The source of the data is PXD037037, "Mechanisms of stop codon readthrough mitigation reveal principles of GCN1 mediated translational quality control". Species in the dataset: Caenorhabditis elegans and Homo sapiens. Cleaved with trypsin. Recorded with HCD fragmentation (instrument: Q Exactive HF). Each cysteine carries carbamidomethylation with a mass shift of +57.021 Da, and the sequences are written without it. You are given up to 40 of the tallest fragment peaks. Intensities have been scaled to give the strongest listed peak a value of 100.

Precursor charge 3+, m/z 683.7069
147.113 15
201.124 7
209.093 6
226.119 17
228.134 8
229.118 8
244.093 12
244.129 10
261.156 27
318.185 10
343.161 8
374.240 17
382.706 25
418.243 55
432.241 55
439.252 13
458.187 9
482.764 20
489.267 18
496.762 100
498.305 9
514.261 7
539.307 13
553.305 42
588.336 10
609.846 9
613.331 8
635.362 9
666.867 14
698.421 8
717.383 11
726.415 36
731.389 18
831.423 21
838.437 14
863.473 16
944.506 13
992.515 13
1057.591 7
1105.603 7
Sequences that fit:
- IDERVLHELLNEVDLNK, 0.99
PTMs: none
Formula: C89H149N25O30
Monoisotopic mass: 2048.0902 Da
Error: +4.2 ppm
Cleavages seen: 14 of 16
Protein: Probable glycerol-3-phosphate dehydrogenase, mitochondrial (gpdh-3, P90795)
Protein positions: 660-676
Observed mass: 2048.099 Da
Assigned peaks: y1 (147.113) | a2 (201.124) | internal LN (228.134) | b2 (229.118) | internal NE (244.093) | y2-NH3 (244.129) | y2 (261.156) | internal NEV (343.161) | y3 (374.240) | b7²⁺ (432.241) | internal NEVD (458.187) | y4 (489.267) | b8²⁺ (496.762) | internal ERVL (498.305) | b4 (514.261) | b9²⁺ (553.305) | y5 (588.336) | b10²⁺ (609.846) | b5 (613.331) | b11²⁺ (666.867) | a6 (698.421) | y6 (717.383) | b6 (726.415) | b12²⁺ (731.389) | y7 (831.423) | b14²⁺ (838.437) | b7 (863.473) | y8 (944.506) | b8 (992.515) | y9 (1057.591) | b9 (1105.603)